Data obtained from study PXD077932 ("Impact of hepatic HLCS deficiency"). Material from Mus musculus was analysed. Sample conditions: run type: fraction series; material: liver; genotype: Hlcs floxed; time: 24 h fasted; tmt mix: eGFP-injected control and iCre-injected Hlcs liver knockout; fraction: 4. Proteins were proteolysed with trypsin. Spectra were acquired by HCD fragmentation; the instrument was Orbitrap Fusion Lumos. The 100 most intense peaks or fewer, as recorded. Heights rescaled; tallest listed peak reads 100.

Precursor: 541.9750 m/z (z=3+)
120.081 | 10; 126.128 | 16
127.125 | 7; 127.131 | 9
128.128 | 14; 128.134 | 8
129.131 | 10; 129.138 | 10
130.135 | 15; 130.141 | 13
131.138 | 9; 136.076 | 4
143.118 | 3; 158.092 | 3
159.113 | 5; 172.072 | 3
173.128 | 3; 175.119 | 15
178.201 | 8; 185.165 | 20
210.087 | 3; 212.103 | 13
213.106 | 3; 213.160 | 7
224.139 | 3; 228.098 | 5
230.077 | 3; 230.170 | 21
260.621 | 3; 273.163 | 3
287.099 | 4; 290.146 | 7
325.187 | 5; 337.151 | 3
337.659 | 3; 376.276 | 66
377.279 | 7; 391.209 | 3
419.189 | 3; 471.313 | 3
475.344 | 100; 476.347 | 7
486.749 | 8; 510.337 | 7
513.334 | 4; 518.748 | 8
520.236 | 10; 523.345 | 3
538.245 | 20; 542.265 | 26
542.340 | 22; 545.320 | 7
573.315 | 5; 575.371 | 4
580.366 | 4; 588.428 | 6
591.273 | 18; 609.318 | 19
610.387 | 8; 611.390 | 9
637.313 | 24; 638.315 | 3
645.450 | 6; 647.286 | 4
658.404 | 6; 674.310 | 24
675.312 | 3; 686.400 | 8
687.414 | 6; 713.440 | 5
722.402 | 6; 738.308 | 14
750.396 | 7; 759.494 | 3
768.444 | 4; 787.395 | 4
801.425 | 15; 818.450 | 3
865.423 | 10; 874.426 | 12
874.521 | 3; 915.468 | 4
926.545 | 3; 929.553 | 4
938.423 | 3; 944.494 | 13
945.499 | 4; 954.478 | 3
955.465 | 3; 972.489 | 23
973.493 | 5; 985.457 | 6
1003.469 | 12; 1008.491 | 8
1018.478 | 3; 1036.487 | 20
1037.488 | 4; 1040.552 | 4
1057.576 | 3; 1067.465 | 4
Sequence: RFSM(+15.99)VIDNGIVK(+229.16)
Confidence in the match: almost certain
Elemental formula: C69[13C]4H123N18[15N]O20S
Theoretical neutral mass: 1622.9017 Da
Precursor error: +0.9 ppm
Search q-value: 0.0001
Protein: Peroxiredoxin-5, mitochondrial (Prdx5, P99029)
Protein positions: 176-187
Neutral mass: 1622.903 Da
Stretches of unproven order: R1-S3
Fragment annotation:
  475.344 y2
  376.276 y1
  637.313 b5
  972.489 b9-CH4SO
  230.170 intact tag
  538.245 b4
  1036.487 b9
  609.318 a5
  126.128 tag reporter
  801.425 b7-CH4SO
  130.135 tag reporter
  128.128 tag reporter
  130.141 tag reporter
  129.138 tag reporter
  520.236 b4-H2O
  120.081 Imm-F
  129.131 tag reporter
  865.423 b7
  127.131 tag reporter
  131.138 tag reporter
  128.134 tag reporter
  518.748 b9²⁺
  1008.491 a9
  686.400 b6-CH4SO
  377.279 y1 iso1
  750.396 b6
  127.125 tag reporter
  476.347 y2 iso1
  588.428 y3
  722.402 a6
  645.450 y4
  973.493 b9-CH4SO iso1
  573.315 b5-CH4SO
  287.099 int. DNG
  915.468 b8-CH4SO
  1037.488 b9 iso1
  638.315 b5 iso1
  260.621 b4-H2O²⁺
  391.209 b3
  874.521 y6
  1018.478 b9-H2O
  759.494 y5